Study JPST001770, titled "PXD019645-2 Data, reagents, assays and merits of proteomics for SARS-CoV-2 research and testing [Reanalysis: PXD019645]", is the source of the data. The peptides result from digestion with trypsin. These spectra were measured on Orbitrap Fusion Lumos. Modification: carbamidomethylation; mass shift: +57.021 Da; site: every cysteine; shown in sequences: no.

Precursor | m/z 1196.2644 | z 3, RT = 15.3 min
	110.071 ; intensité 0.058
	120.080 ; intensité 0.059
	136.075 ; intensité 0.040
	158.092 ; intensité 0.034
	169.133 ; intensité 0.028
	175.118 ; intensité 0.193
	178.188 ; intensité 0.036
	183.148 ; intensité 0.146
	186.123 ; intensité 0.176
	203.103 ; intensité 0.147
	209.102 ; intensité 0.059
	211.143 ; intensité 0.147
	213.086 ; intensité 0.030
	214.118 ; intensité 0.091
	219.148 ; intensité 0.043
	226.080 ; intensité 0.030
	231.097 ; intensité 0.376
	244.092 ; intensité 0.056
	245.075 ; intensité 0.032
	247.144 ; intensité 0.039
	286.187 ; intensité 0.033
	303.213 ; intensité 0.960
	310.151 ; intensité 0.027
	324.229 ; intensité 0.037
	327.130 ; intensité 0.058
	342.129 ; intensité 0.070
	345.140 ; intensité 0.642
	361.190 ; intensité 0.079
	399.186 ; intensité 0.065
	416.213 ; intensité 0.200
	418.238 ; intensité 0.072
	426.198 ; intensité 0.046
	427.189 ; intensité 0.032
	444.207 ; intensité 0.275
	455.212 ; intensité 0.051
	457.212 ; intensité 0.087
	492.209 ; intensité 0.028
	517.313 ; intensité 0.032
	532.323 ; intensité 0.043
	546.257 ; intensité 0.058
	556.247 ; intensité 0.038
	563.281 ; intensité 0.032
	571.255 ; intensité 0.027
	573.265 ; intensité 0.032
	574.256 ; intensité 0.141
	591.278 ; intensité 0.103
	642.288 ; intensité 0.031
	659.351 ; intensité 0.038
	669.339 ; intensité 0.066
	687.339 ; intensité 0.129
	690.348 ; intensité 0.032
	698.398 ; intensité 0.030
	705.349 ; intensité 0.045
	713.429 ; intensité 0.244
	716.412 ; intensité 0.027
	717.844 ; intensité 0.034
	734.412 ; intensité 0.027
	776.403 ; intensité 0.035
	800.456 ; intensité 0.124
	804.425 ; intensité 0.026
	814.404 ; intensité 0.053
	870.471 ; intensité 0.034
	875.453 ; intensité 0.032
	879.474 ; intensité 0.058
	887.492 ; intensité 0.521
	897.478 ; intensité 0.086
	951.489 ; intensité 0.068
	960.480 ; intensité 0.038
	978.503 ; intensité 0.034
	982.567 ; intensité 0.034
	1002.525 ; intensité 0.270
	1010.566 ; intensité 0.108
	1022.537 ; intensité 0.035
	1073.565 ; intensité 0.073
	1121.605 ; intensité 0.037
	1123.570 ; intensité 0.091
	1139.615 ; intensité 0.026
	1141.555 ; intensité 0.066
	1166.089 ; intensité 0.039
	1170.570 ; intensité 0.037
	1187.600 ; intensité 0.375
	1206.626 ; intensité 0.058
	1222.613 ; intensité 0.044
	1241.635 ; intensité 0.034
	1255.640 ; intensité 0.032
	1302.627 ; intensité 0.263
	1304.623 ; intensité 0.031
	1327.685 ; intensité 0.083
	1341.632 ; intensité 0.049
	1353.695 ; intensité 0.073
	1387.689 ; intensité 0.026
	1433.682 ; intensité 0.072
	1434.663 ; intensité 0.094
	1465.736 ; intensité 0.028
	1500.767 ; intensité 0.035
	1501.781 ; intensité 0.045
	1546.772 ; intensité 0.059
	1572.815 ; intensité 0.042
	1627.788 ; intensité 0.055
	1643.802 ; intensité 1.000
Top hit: TENVFVDEPLIHATTYIPLMDNADSSPVVDKR
Posterior probability: 0.99
Elemental formula: C158H248N40O53S; Matched intensity: 80%; Cleavages seen: 21 of 31; Precursor neutral mass: 3585.771 Da; Order taken from the database: T1-E2, D7-A13, Y16-I17, P27-V28
Fragment annotation: 1643.80 [y15]; 303.21 [y2]; 345.14 [b3]; 887.49 [y8]; 231.10 [b2]; 1187.60 [y11]; 444.21 [b4]; 1002.53 [y9]; 1302.63 [y12]; 713.43 [y6]; 416.21 [a4]; 175.12 [y1]; 186.12 [int NV-CO]; 211.14 [int PL]; 203.10 [a2]; 183.15 [int PL-CO]; 574.26 [b5-NH3]; 800.46 [y7]; 591.28 [b5]; 214.12 [int NV]; 457.21 [int PLMD]; 361.19 [int NVF]; 1073.57 [y10]; 1433.68 [y13]; 418.24 [y3]; 342.13 [int DEP]; 951.49 [y17-H2O^2]; 209.10 [int HA]; 1546.77 [y14]; 120.08 [immonium F]; 327.13 [b3-H2O]; 110.07 [immonium H]; 244.09 [int EN]; 455.21 [int DEPL]; 1341.63 [b24-H2O^2]; 426.20 [b4-H2O]; 532.32 [int PLIHA]; 219.15 [int VF-CO]; 136.08 [immonium Y]; 247.14 [int VF]; 960.48 [y17^2]; 1170.57 [y11-NH3]; 324.23 [int PLI]; 870.47 [y8-NH3]; 158.09 [y1-NH3]; 286.19 [y2-NH3]; 573.27 [b5-H2O]; 245.08 [int DE]; 563.28 [a5]; 690.35 [b6]; 427.19 [b4-NH3]; 517.31 [y4]; 642.29 [int PLMDNA]; 213.09 [b2-H2O]; 226.08 [int EN-H2O]; 1465.74 [b13]; 571.26 [int PLMDN]; 310.15 [int HAT]